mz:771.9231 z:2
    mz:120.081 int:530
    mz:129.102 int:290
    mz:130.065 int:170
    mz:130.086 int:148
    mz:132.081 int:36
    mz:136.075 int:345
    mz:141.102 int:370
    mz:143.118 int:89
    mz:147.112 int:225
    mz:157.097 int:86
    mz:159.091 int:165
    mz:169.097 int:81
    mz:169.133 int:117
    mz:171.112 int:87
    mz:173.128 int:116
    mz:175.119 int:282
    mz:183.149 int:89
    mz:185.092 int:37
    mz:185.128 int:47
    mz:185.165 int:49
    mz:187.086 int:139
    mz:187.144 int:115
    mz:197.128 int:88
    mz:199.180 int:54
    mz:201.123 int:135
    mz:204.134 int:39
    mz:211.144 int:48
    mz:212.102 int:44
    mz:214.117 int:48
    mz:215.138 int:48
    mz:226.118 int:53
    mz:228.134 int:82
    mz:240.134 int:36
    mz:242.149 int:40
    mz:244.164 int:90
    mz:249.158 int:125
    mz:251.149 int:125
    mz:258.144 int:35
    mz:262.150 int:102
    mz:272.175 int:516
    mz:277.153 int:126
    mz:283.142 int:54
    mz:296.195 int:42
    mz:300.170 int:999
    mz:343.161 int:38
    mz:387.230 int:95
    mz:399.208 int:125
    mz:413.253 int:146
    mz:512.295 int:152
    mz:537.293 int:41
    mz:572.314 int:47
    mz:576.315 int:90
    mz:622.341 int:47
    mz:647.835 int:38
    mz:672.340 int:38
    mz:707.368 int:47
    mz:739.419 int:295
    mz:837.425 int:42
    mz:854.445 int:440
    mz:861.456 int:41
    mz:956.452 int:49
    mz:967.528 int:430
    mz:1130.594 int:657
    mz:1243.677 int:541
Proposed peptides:
#1 LWIYIDNILHSR 99%
Calculated monoisotopic mass: 1541.8354 Da
Error: -2.5 ppm
Bond coverage: 9 of 11
Protein's organism: Homo sapiens
Neutral mass: 1541.832 Da
Fragment annotation:
imm Y 136.075
imm W 159.091
y1 175.119
internal-NI 228.134
internal-IY-CO 249.158
internal-LH 251.149
y2 262.150
a2 272.175
internal-IY 277.153
b2 300.170
internal-IDN 343.161
y3 399.208
b3 413.253
y4 512.295
b4 576.315
y10 2+ 622.341
y6 739.419
y7-NH3 837.425
y7 854.445
y8 967.528
y9 1130.594
y10 1243.677

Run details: Organism: Homo sapiens. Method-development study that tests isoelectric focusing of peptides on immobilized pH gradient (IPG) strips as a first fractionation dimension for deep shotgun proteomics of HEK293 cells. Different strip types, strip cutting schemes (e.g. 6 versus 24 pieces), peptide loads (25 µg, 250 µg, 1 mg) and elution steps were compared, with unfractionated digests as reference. Sample conditions: run type: fraction series; strain: HEK293; material: cells; dose: 1 mg peptide; fraction: 04. The proteins underwent trypsin digestion. How were the ions fragmented? By HCD.